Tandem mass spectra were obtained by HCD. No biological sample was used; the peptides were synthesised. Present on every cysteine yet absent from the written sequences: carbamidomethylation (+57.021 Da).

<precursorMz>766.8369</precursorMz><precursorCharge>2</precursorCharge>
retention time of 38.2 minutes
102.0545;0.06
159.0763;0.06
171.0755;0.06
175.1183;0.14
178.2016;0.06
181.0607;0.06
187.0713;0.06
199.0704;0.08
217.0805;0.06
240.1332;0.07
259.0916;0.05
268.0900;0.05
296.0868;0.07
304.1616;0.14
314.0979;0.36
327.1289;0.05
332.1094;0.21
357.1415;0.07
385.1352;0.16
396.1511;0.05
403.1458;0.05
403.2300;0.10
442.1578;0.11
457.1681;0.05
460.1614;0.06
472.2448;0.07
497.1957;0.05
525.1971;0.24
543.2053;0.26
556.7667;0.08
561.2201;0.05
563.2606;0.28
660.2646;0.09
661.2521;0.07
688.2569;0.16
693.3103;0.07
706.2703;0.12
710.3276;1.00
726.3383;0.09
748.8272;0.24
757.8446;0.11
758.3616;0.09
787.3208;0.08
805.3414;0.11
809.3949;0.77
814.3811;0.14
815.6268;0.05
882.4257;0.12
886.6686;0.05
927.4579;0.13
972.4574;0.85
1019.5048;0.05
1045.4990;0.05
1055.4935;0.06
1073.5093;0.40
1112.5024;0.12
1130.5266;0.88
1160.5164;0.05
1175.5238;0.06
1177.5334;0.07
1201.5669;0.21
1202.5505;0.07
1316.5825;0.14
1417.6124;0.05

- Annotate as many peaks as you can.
  * 175.12 = y1
* 304.16 = y2
* 403.23 = y3
* 563.26 = y4
* 710.33 = y5
* 809.39 = y6
* 972.46 = y7
* 1073.51 = y8
* 1130.53 = y9
* 1201.57 = y10
* 1316.58 = y11
* 217.08 = b2
* 332.11 = b3
* 403.15 = b4
* 460.16 = b5
* 561.22 = b6
* 693.31 = y5-NH3
* 1055.49 = y8-H2O
* 556.77 = y9-H2O²⁺
* 199.07 = b2-H2O
* 314.10 = b3-H2O
* 385.14 = b4-H2O
* 442.16 = b5-H2O
* 543.21 = b6-H2O
* 706.27 = b7-H2O
* 805.34 = b8-H2O
* 102.05 = a1
* 159.08 = int(GT)
* 187.07 = int(DA)

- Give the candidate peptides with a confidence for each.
  ESDAGTYVFCVER - 99%

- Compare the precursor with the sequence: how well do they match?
  Expected m/z 766.8379; deviation -1.3 ppm.